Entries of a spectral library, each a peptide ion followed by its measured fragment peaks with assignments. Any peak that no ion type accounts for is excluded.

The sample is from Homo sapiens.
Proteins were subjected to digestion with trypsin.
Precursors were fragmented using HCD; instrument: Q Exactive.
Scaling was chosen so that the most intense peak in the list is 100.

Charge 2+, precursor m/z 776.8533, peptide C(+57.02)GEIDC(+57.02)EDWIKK
347.106  100 = b3, 1093.510  55 = y8
129.104  54 = y1-H2O, 147.115  41 = y1
218.062  41 = b2, 1206.599  31 = y9
275.213  27 = y2, 133.044  22 = a1
130.087  16 = y1-NH3, 388.298  11 = y3
460.192  10 = b4, 1335.652  9 = y10
How sure: 99%